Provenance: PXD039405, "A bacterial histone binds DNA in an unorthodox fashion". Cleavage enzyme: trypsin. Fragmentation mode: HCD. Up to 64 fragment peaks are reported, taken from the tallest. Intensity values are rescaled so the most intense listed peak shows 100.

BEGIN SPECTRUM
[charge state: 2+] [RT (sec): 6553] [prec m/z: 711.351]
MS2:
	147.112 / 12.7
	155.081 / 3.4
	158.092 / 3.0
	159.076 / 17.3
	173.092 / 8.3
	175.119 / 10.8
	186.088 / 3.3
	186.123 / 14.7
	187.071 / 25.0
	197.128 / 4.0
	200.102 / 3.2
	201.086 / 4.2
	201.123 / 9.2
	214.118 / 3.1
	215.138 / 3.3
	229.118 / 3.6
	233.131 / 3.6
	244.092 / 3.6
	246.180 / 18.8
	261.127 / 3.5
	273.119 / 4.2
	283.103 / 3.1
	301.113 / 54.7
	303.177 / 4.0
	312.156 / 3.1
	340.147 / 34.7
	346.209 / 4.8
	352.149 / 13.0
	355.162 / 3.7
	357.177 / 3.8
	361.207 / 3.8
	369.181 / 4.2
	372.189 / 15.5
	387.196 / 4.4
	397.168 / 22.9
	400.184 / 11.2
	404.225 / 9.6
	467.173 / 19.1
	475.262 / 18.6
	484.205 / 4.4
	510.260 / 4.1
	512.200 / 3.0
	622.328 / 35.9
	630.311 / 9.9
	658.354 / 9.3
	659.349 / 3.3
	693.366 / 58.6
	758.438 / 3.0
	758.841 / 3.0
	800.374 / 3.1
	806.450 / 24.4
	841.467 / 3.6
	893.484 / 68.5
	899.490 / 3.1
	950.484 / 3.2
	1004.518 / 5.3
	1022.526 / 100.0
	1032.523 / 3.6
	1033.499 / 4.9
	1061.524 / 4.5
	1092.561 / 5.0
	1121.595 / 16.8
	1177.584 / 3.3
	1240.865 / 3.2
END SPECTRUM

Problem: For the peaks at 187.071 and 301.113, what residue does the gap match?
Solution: Subtraction gives 114.042, which matches the residue mass of asparagine (N) (114.043).

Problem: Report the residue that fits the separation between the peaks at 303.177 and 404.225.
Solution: For a gap of 101.048, the match is threonine (T), with residue mass 101.048.

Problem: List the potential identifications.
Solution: DANVESLAFATGAR
Confidence: highly likely, 90%

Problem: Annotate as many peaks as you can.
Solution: 155.081 = internal-AT-18, 158.092 = y1-17, 159.076 = a2, 173.092 = internal-AT, 175.119 = y1, 186.088 = internal-AN, 186.123 = internal-NV-28, 187.071 = b2, 201.123 = internal-SL, 214.118 = internal-NV, 229.118 = internal-VE, 273.119 = a3, 283.103 = b3-18, 301.113 = b3, 303.177 = y3, 372.189 = a4, 387.196 = y4-17, 400.184 = b4, 404.225 = y4, 475.262 = y5, 512.200 = b5-17, 622.328 = y6, 693.366 = y7, 800.374 = b8, 806.450 = y8, 893.484 = y9, 1004.518 = y10-18, 1022.526 = y10, 1121.595 = y11